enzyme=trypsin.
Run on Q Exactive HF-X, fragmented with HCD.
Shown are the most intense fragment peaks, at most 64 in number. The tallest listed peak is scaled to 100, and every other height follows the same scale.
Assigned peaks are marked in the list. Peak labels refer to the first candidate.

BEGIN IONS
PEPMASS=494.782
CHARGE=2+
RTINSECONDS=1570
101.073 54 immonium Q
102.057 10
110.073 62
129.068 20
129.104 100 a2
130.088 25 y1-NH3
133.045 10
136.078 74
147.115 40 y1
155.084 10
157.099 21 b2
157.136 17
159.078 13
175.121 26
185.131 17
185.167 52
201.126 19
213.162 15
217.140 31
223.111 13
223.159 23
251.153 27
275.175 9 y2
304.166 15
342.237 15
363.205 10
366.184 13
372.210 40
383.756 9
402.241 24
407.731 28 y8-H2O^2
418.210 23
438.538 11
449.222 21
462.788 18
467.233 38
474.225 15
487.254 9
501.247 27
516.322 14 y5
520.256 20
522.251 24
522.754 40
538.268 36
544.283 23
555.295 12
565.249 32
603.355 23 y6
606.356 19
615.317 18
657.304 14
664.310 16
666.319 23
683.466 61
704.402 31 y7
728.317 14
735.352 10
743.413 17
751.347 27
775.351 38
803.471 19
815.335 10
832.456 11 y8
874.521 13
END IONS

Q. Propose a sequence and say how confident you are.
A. GVQTSGALQK
Certainty: high, 99%
Likely co-fragmented peptide: LVC[Carbamidomethyl]AGPNEK, charge 2, m/z 494.26; its peaks: b2 213.162, y4 487.254, y5 544.283, y6 615.317, y7 775.351